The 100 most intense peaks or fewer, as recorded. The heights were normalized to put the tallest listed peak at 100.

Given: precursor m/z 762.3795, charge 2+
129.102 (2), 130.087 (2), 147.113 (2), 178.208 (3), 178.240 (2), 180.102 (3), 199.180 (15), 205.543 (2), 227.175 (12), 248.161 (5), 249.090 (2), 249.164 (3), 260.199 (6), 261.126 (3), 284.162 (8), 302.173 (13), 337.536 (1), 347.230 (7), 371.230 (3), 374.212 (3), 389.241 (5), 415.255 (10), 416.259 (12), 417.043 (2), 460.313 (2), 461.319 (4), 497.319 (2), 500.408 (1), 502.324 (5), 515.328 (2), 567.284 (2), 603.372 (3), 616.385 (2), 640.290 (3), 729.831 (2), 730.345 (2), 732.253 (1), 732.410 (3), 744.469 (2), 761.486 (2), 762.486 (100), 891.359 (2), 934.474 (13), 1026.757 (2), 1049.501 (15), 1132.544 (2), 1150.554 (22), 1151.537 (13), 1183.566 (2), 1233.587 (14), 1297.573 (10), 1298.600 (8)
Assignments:
147.113,y1
260.199,y2
389.241,y3
502.324,y4
603.372,y5
732.410,y6
934.474,y8
1049.501,y9
1150.554,y10
1297.573,y11
227.175,b2
374.212,b3
129.102,y1-H2O
130.087,y1-NH3
371.230,y3-H2O
1132.544,y10-H2O
1233.587,y11-CH4SO
640.290,y11-H2O 2+
199.180,a2
249.090,internal M[Oxidation]T
261.126,internal LM[Oxidation]
Hits:
  ILM[Oxidation]TDSDETIELK: very strong, 99%
Modified residues: oxidation on M3
Calculated mass: 1522.7436 Da
Precursor mass error: +0.5 ppm
Share of listed intensity explained: 39%
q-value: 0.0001
Protein's organism: Trichoplusia ni

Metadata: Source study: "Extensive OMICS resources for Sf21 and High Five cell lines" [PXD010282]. Species listed for the study: Spodoptera frugiperda and Trichoplusia ni. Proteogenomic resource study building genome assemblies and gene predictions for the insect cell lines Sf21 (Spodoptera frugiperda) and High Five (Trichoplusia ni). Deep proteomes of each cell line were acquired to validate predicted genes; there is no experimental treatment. Experimental condition: strain: High Five; material: cells; extract: tryptic peptides, high pH reversed-phase prefractionated; method: MaxQuant Andromeda peak list, HCD FTMS. Proteins were proteolysed with trypsin. Processing: isotope clusters collapsed and converted to charge 1; other peaks left as measured.